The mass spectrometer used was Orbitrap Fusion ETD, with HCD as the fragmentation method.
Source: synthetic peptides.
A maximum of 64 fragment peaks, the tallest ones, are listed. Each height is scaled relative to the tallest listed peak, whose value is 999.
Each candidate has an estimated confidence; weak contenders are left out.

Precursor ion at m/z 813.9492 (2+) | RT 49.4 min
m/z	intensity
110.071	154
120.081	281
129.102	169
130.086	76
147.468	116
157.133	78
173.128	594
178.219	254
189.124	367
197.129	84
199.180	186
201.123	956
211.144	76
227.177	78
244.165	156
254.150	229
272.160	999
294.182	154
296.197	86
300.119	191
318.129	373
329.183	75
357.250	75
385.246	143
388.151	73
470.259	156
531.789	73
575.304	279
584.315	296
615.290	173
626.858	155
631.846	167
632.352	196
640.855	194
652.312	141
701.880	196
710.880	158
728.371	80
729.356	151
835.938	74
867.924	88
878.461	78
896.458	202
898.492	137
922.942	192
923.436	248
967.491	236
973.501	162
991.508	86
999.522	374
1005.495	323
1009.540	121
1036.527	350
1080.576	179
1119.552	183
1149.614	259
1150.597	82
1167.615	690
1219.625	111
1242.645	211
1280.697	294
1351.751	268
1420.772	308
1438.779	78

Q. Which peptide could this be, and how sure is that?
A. SLALGTFAHTPALASLG [very high, 99%]

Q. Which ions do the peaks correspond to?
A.
imm H	110.071
imm F	120.081
a2	173.128
y2	189.124
b2	201.123
a3	244.165
b3-H2O	254.150
b3	272.160
y4-H2O	329.183
a4	357.250
b4	385.246
b12-H2O²⁺	575.304
b12²⁺	584.315
b13-H2O²⁺	631.846
b13-H2O²⁺ 13C	632.352
b13²⁺	640.855
b15-H2O²⁺	710.880
b9	898.492
b10	999.522
b12-H2O	1149.614
b12	1167.615
y13	1242.645
b13	1280.697
b14	1351.751
b15-H2O	1420.772
b15	1438.779

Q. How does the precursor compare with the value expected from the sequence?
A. Calc. m/z 813.9461, error +3.8 ppm.

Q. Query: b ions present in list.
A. b2, b3, b4, b9, b10, b12, b13, b14 and b15.

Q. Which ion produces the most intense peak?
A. The ion b3 accounts for m/z 272.160: the first 3 residues (SLA), charge 1+.